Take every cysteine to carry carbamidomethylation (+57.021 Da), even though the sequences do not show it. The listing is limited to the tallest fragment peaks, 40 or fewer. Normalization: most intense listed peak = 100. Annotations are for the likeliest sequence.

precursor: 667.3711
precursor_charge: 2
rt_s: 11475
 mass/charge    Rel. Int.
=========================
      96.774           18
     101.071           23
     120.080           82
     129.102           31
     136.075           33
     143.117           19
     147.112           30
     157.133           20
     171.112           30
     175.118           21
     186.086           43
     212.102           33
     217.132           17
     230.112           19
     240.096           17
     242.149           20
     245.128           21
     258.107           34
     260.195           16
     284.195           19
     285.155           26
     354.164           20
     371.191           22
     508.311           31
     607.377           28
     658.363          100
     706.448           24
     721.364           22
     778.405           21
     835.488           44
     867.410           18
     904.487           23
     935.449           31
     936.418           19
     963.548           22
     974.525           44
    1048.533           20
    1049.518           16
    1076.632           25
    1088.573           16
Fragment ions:
147.11,y1 +K
260.20,y2 +L
508.31,y4 +TF
607.38,y5 +V
706.45,y6 +V
835.49,y7 +E
963.55,y8 +Q
1076.63,y9 +L
258.11,b2 +QE
371.19,b3 +L
129.10,y1-H2O
240.10,b2-H2O
354.16,b3-NH3
101.07,a1
230.11,a2
658.36,parent-H2O^2
242.15,internal LQ
120.08,imm(F)
Putative peptide: QELQEVVTFLK (99%)
Mods: none | Theoretical neutral mass: 1332.7289 Da | Mass error: -1.0 ppm | Cleavages seen: 8 of 10 | Stretches of unproven order: Q1-E2, T8-F9

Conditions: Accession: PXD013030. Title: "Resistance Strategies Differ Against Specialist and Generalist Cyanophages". Recorded for this sample: organism: Synechococcus; treatment: cyanophage infection. The peptides result from digestion with trypsin. MS2 spectra: HCD, acquired on Q Exactive.